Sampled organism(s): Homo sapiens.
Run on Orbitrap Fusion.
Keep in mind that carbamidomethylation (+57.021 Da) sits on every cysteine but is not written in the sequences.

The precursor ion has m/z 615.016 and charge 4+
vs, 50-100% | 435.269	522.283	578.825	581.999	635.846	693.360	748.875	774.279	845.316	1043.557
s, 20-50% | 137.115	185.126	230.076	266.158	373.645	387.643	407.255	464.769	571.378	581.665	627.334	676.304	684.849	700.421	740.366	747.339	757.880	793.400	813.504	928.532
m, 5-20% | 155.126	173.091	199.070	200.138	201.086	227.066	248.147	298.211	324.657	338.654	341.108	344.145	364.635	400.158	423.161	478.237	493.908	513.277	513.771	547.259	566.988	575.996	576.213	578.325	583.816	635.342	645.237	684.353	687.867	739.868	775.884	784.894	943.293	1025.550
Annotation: int EA-CO 173.091, y1 185.126, int EA 201.086, int DN 230.076, b2-H2O 248.147, b2 266.158, y2 298.211, int LDD 344.145, b6-H3PO4²⁺ 387.643, y6²⁺ 407.255, b7-H3PO4²⁺ 423.161, y3 435.269, y7²⁺ 464.769, b4-H3PO4 478.237, y8-H2O²⁺ 513.277, y8-NH3²⁺ 513.771, y8²⁺ 522.283, y4 571.378, b4 576.213, y9²⁺ 578.825, y10-NH3²⁺ 627.334, y10²⁺ 635.846, b5-H3PO4 645.237, y11-H2O²⁺ 684.353, y11-NH3²⁺ 684.849, y11²⁺ 693.360, y5 700.421, y12-H2O²⁺ 748.875, y12²⁺ 757.880, b6-H3PO4 774.279, y13²⁺ 793.400, y6 813.504, b7-H3PO4 845.316, y7 928.532, b7 943.293, y8-H2O 1025.550, y8 1043.557
Match: K[+8.0142]ET[+79.9663]ES[+79.9663]EAEDNLDDLEK[+8.0142]HLR[+10.0083]
Match probability: 99%
Next best: none
Molecular formula: C75[13C]18H153N19[15N]8O45P2; Theoretical neutral mass: 2456.0356 Da; Neutral mass: 2456.035 Da